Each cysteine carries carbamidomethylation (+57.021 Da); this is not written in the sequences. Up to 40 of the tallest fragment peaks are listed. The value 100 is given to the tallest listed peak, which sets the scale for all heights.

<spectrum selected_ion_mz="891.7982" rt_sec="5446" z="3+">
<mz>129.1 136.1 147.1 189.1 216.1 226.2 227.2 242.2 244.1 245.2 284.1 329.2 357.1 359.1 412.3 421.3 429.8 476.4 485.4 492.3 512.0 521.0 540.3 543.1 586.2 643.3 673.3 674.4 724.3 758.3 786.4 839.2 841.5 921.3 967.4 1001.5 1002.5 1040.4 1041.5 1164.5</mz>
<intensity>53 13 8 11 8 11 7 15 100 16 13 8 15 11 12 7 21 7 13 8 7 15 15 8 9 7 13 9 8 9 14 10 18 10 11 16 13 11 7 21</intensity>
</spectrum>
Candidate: STLKPEGQQALDQLYSQLSNLDPK [firm]
Monoisotopic mass: 2672.3657 Da; Explained intensity: 68%; Bond coverage: 13 of 23; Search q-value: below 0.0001; Residues whose order the peaks leave open: S1-T2, L3-G7, L11-L14, S16-Q17, N20-L21
Assigned peaks:
147.1,y1
244.1,y2
359.1,y3
586.2,y5
673.3,y6
786.4,y7
1001.5,y9
1164.5,y10
189.1,b2
357.1,b7++
841.5,b8
421.3,b8++
485.4,b9++
1040.4,b10
521.0,b10++
129.1,y1-H2O
226.2,y2-H2O
492.3,y9-H2O++
284.1,b3-H2O
412.3,b4-H2O or b8-H2O++
136.1,imm. Y
1041.5,b10 M+1

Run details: Origin (species): Salmonella phage SPN3US. Conditions of this sample: material: cells; medium: M9CA medium with glucose. The digestion used trypsin. Data were collected on Orbitrap Fusion Lumos. Fragment tolerance: 0.5 m/z.